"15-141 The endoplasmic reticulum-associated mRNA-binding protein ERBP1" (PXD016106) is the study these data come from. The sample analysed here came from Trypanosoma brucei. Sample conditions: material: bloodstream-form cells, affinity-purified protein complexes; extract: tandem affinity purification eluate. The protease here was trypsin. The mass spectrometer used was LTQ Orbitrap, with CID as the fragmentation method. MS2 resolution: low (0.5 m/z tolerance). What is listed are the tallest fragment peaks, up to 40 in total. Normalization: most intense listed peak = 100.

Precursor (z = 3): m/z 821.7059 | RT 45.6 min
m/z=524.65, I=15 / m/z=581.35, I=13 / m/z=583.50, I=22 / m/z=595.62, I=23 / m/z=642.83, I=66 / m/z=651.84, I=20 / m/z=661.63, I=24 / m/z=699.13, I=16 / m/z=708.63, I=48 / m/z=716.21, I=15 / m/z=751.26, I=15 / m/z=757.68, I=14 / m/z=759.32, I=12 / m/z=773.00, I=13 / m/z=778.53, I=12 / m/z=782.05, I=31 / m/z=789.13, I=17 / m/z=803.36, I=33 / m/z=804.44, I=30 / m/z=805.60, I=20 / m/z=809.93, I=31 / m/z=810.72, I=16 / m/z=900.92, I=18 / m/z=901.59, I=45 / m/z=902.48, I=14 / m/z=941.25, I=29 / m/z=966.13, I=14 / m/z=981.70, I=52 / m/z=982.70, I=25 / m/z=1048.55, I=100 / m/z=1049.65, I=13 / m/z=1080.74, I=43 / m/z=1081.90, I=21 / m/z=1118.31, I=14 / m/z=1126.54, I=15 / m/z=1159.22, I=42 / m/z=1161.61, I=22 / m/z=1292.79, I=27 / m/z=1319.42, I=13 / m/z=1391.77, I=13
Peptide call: TPIM(+15.99)GSIGDQQSALFGNM(+15.99)C(+57.02)FEK, probability 90%
Molecular formula: C104H163N27O36S3
Calculated mass: 2462.0916 Da
Mass error: +1.7 ppm
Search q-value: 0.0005
Protein match: Glycerol kinase, glycosomal (GK, Q9NJP9)
Location: 246-267
Organism: Trypanosoma brucei
Peak labels:
m/z=524.65, I=15 <?> / m/z=581.35, I=13 <y9^2> / m/z=583.50, I=22 <y4> / m/z=595.62, I=23 <?> / m/z=642.83, I=66 <b13-18^2> / m/z=651.84, I=20 <?> / m/z=661.63, I=24 <?> / m/z=699.13, I=16 <?> / m/z=708.63, I=48 <b14^2> / m/z=716.21, I=15 <?> / m/z=751.26, I=15 <?> / m/z=757.68, I=14 <?> / m/z=759.32, I=12 <?> / m/z=773.00, I=13 <b15-18^2> / m/z=778.53, I=12 <?> / m/z=782.05, I=31 <b15^2> / m/z=789.13, I=17 <?> / m/z=803.36, I=33 <?> / m/z=804.44, I=30 <?> / m/z=805.60, I=20 <?> / m/z=809.93, I=31 <?> / m/z=810.72, I=16 <?> / m/z=900.92, I=18 <?> / m/z=901.59, I=45 <y7> / m/z=902.48, I=14 <y7 13C> / m/z=941.25, I=29 <b18^2> / m/z=966.13, I=14 <?> / m/z=981.70, I=52 <?> / m/z=982.70, I=25 <?> / m/z=1048.55, I=100 <y8> / m/z=1049.65, I=13 <y8 13C> / m/z=1080.74, I=43 <?> / m/z=1081.90, I=21 <?> / m/z=1118.31, I=14 <?> / m/z=1126.54, I=15 <b11-18> / m/z=1159.22, I=42 <b21^2> / m/z=1161.61, I=22 <y9> / m/z=1292.79, I=27 <?> / m/z=1319.42, I=13 <?> / m/z=1391.77, I=13 <?>